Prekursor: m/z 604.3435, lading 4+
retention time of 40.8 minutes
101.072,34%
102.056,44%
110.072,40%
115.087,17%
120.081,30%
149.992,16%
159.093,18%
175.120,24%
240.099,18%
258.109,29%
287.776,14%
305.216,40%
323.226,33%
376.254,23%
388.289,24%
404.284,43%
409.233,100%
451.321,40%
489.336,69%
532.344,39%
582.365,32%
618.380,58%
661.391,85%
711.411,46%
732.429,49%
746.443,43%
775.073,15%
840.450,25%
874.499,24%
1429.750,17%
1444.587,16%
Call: (+304.21)-VQEAVLDK(+304.21)WVNDPHR
Certainty: high
Other possibilities: none found
Elemental formula: C96[13C]14H174N26[15N]4O30
Calculated mass: 2413.3363 Da
Mass error: +3.5 ppm
Explained intensity: 47%
Bond coverage: 6 of 14
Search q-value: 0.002
Measured neutral mass: 2413.345 Da
Residues the ladder does not order: V5-D12, P13-H14
Ions assigned: 101.07 [immonium Q], 102.06 [immonium E], 110.07 [immonium H], 159.09 [immonium W], 175.12 [y1], 305.22 [whole tag], 404.28 [b1], 409.23 [y3], 532.34 [b2], 661.39 [b3], 732.43 [b4]
Probable second peptide in the scan: (+304.21)-ALEQQVEEMK(+304.21) [z=3] - 451.32 [y1], 489.34 [b2], 582.37 [y2], 618.38 [b3], 711.41 [y3], 746.44 [b4], 840.45 [y4], 874.50 [b5]

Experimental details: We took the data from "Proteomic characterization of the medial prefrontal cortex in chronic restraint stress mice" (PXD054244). The sample comes from Mus musculus. Digestion: trypsin. The instrument used was Orbitrap Fusion Lumos.